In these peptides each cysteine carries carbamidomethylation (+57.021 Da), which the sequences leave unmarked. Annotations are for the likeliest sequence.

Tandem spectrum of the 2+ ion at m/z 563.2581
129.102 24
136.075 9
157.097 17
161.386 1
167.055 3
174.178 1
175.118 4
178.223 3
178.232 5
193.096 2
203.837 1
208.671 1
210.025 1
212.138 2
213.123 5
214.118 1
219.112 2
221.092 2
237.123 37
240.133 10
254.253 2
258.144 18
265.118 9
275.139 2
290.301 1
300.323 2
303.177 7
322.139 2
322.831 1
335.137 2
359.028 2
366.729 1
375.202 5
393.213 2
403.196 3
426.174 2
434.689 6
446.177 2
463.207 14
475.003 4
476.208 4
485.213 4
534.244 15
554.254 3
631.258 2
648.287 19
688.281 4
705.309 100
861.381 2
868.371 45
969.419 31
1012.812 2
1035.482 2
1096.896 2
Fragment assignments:
129.102,a2
136.075,imm. Y
157.097,b2
175.118,y1
193.096,YG-CO internal
221.092,YG internal
237.123,TY-CO internal
240.133,b3-H2O
258.144,b3
265.118,TY internal
303.177,y3
322.139,TYG internal
335.137,YGN internal
403.196,b4-H2O
426.174,y8-NH3^2
434.689,y8^2
446.177,y4-NH3
463.207,y4
476.208,y9-H2O^2
485.213,y9^2
534.244,y5
554.254,precursor-H2O^2
631.258,y6-NH3
648.287,y6
688.281,y7-NH3
705.309,y7
868.371,y8
969.419,y9
Leading candidate: GVTYGNACGAR [confident]
Molecular formula: C45H72N16O16S; Calculated monoisotopic mass: 1124.5033 Da; Precursor error: -1.5 ppm; Matched intensity: 88%; Cleavages seen: 8 of 10; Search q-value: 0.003; Specificity: one end was not made by the enzyme; Order not shown by the fragments: G1-V2, G9-A10

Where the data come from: The origin of the sample is Magallana hongkongensis. Larval shell proteins resuspended in 8 M urea, reduced with TCEP, alkylated with iodoacetamide, quenched with DTT, trypsin digested, C18 desalted; nanoLC (Ultimate 3000) with Orbitrap Fusion Lumos MS/MS. The sample was digested using trypsin. For these measurements the instrument was Orbitrap Fusion Lumos and fragmentation was done by HCD.